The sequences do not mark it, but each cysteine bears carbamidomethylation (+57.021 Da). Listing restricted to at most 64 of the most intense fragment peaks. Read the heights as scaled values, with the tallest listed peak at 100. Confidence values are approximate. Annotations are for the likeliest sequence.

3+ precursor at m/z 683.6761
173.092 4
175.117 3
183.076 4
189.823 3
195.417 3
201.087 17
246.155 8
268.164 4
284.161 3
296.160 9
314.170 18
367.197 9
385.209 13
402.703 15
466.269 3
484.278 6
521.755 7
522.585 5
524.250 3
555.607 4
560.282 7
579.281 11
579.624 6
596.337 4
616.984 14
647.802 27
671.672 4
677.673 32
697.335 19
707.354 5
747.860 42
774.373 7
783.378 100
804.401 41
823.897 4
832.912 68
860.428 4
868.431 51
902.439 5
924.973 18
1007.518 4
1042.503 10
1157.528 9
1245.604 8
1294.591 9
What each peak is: 173.092 a_2, 175.117 y_1, 183.076 b_2-H2O, 201.087 b_2, 246.155 y_2, 296.160 b_3-H2O, 314.170 b_3, 367.197 b_4-H2O, 385.209 b_4, 402.703 y_8(2+), 466.269 b_5-H2O, 484.278 b_5, 521.755 y_10(2+), 560.282 y_6, 616.984 y_18(3+), 647.802 y_12(2+), 677.673 prec-H2O(3+), 697.335 y_13(2+), 707.354 y_7, 747.860 y_14(2+), 774.373 y_15-H2O(2+), 783.378 y_15(2+), 804.401 y_8, 823.897 y_16-H2O(2+), 832.912 y_16(2+), 868.431 y_17(2+), 902.439 b_18(2+), 924.973 y_18(2+), 1007.518 b_10, 1042.503 y_10, 1157.528 y_11, 1294.591 y_12
Sequences that fit:
- EALAVATVHDTHPFGAGEAR, confident
Molecular formula: C89H137N27O29
Mass error: -0.5 ppm
Explained intensity: 90%
Protein: ATP-dependent DNA helicase RecG (recG, A0A0D8FYG0)
Precursor neutral mass: 2048.006 Da
Order not shown by the fragments: E1-A2, T11-H12, G15-E18

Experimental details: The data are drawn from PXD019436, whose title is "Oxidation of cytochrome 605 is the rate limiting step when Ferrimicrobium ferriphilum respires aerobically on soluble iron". The specimen is from Ferrimicrobium acidiphilum DSM 19497. The study asks which respiratory proteins let the acidophilic actinobacterium Ferrimicrobium acidiphilum oxidise extracellular ferrous iron, combining in situ absorbance kinetics on intact cells with genomic and proteomic analysis. For the proteome, a single cell pellet was digested and fractionated offline into 12 fractions, each analysed by LC-MS/MS. Protein cleavage by trypsin. The peptide ions were fragmented by HCD; the mass spectrometer was Orbitrap Fusion.